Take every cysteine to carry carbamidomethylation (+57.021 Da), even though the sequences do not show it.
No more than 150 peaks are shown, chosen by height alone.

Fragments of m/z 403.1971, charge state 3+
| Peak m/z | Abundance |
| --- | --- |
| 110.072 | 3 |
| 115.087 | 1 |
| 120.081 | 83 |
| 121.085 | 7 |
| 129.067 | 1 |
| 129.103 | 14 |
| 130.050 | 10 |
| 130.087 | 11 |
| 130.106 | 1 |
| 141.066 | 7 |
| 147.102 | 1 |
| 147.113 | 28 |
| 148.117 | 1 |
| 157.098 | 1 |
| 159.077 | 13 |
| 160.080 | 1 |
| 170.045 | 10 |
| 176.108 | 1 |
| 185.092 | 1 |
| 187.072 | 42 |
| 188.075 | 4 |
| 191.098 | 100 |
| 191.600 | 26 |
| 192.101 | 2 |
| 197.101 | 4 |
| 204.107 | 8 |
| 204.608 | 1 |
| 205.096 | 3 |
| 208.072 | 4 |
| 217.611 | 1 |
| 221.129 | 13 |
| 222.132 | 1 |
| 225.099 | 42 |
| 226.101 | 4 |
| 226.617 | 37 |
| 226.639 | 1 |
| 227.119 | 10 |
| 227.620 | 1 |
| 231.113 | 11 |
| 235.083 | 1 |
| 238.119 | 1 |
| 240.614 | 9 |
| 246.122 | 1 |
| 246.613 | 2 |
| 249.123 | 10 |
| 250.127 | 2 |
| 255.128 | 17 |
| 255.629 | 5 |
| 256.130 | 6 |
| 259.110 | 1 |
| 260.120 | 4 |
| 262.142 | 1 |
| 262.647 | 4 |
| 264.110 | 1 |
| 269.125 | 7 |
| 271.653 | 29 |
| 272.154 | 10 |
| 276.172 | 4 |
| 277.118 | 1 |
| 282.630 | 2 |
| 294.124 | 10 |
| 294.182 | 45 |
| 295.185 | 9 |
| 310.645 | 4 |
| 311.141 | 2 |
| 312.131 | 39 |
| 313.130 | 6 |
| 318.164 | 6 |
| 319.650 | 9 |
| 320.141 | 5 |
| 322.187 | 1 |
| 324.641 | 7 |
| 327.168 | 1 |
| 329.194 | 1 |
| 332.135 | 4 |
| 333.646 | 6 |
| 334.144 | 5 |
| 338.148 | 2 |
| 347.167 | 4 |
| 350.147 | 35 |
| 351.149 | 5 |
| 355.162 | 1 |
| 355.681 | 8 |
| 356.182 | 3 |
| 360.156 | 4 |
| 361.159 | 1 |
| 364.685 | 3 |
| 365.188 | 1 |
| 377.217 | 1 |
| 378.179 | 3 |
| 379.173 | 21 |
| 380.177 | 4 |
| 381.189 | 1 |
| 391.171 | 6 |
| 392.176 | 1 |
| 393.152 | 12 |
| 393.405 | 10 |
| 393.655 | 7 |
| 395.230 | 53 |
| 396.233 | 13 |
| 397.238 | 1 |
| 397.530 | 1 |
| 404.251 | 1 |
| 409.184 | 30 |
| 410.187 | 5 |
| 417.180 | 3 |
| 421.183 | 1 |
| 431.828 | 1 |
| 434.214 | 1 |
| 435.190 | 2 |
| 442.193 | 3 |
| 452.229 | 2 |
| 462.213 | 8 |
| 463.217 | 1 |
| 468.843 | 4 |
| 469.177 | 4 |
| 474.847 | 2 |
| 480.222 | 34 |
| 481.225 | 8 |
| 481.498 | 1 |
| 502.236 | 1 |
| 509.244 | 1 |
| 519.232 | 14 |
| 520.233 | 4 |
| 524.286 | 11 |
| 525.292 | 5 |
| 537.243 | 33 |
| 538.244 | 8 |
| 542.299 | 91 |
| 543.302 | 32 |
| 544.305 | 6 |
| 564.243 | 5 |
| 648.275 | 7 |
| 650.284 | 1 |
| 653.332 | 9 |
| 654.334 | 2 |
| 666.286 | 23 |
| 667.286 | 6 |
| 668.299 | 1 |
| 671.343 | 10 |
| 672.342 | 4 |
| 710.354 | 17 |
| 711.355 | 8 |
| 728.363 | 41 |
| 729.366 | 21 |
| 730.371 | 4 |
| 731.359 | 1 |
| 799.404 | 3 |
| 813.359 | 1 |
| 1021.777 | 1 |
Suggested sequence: SHSPAGEFTFK
P(correct): 99%
Modified residues: none | Chemical formula: C55H78N14O17 | Calculated mass: 1206.5669 Da | Mass error: +2.1 ppm | Share of listed intensity explained: 70% | Protein: E-selectin (SELE, P16581) | Species: Homo sapiens | Residues the ladder does not order: S1-H2
What each peak is: imm H (110.072); imm F (120.081); imm F 13C (121.085); int. AG (129.067); y1-H2O (129.103); y1-NH3 (130.087); y1-H2O 13C (130.106); y1 (147.113); y1 13C (148.117); int. SP-CO (157.098); int. GE-CO (159.077); int. GE-CO 13C (160.080); int. SP (185.092); int. GE (187.072); int. GE 13C (188.075); b4++ (205.096); int. FT-CO (221.129); int. FT-CO 13C (222.132); b2 (225.099); b2 13C (226.101); int. FT-H2O (231.113); int. SPA-H2O (238.119); b5++ (240.614); int. FT (249.123); int. FT 13C (250.127); int. SPA (256.130); int. EF-H2O (259.110); b6-H2O++ (260.120); y4-H2O++ (262.647); b6++ (269.125); y4++ (271.653); y4++ 13C (272.154); y2-H2O (276.172); int. EF (277.118); b3-H2O (294.124); y2 (294.182); y2 13C (295.185); b3 (312.131); b7-H2O++ (324.641); y5-H2O++ (327.168); b7++ (333.646); b7++ 13C (334.144); int. PAGE (355.162); y6-H2O++ (355.681); y6-H2O++ 13C (356.182); y6++ (364.685); y6++ 13C (365.188); y3-H2O (377.217); a4 (381.189); b4-H2O (391.171); b4-H2O 13C (392.176); y3 (395.230); y3 13C (396.233); y3 13C2 (397.238); b4 (409.184); b4 13C (410.187); int. GEFT (435.190); a5 (452.229); b5-H2O (462.213); b5-H2O 13C (463.217); b5 (480.222); b5 13C (481.225); b6-H2O (519.232); b6-H2O 13C (520.233); y4-H2O (524.286); y4-H2O 13C (525.292); b6 (537.243); b6 13C (538.244); y4 (542.299); y4 13C (543.302); y4 13C2 (544.305); b7-H2O (648.275); y5-H2O (653.332); y5-H2O 13C (654.334); b7 (666.286); b7 13C (667.286); y5 (671.343); y5 13C (672.342); y6-H2O (710.354); y6-H2O 13C (711.355); y6 (728.363); y6 13C (729.366); y6 13C2 (730.371); y7 (799.404); b8 (813.359)

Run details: Sample species: Homo sapiens. Acquired with HCD fragmentation.